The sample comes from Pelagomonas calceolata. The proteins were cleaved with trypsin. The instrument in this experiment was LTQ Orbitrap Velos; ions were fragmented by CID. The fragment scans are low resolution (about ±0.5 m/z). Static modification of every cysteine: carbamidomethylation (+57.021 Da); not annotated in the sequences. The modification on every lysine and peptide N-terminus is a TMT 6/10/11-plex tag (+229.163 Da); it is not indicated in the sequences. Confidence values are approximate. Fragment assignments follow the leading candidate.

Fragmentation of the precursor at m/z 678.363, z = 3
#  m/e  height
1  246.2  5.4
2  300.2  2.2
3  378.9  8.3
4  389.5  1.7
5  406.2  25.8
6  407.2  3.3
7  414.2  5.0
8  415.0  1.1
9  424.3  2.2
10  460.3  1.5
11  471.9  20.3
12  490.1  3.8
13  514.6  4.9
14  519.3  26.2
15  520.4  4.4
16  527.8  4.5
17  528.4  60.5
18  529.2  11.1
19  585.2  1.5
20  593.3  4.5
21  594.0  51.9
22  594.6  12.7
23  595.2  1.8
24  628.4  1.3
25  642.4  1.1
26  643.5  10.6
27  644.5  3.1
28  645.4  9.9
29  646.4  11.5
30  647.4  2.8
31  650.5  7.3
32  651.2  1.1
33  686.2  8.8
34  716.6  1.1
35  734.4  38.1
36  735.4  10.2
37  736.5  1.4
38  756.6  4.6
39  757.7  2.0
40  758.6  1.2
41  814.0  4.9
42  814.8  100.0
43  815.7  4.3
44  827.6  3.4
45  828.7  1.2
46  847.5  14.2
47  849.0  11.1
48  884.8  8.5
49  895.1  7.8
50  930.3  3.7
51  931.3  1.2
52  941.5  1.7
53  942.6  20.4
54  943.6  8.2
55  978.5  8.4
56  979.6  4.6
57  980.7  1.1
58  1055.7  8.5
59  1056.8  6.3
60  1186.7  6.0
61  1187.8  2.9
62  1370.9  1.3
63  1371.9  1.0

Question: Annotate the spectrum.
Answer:
246.2 → y2
378.9 → b5(2+)
406.2 → y3
407.2 → y3 M+1
471.9 → b7(2+)
490.1 → y8(2+)
519.3 → y4
520.4 → y4 M+1
528.4 → b8(2+)
643.5 → b4
644.5 → b4 M+1
756.6 → b5
757.7 → b5 M+1
814.8 → b13(2+)
827.6 → b6
828.7 → b6 M+1
930.3 → b15(2+)
942.6 → b7
943.6 → b7 M+1
978.5 → y8
979.6 → y8 M+1
1055.7 → b8
1056.8 → b8 M+1

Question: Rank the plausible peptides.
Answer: DLGQIADIM[+15.9949]LAQLCAR - 99%